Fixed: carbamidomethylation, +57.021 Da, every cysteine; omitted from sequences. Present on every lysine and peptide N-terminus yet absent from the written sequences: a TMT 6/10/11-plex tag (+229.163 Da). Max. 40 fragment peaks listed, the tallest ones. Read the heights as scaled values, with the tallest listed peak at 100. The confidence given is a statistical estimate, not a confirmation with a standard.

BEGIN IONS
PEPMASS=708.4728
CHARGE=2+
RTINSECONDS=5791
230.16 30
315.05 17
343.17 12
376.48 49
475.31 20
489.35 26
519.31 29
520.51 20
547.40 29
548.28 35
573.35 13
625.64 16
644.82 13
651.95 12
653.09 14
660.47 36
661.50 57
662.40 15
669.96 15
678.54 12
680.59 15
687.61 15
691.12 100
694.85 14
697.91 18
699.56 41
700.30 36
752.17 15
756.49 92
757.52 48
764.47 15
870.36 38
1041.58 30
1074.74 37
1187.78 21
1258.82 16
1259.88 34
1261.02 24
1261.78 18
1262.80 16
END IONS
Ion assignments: 376.48 is y1, 489.35 is y2, 756.49 is y5, 343.17 is b1, 547.40 is b3, 660.47 is b4, 519.31 is a3, 757.52 is y5 isotope
Proposed sequence: LGFLGPIIK
Confidence in the match: very strong
Mods: only the fixed ones; Elemental formula: C64[13C]8H120N12[15N]2O14; Calculated monoisotopic mass: 1414.9318 Da; Precursor mass error: -0.5 ppm; Protein match: Ceruloplasmin (CP, P00450); Location: 90-98; Neutral mass: 1414.931 Da; Cleavage: one end was not made by the enzyme; Stretches of unproven order: G2-F3, G5-I7

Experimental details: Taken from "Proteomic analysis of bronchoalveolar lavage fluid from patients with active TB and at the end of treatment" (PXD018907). Taxonomy: Homo sapiens. Sample details: material: bronchoalveolar lavage fluid supernatant; mixed groups: active TB pretreatment and end of treatment in one TMT set; extract: albumin and IgG depleted, C18 StageTip fractionated peptides; fraction: fraction 10. Enzyme: trypsin. Instrument: Orbitrap Fusion Lumos (fragmentation by CID). Low-resolution MS/MS; allow 0.5 m/z on fragment masses.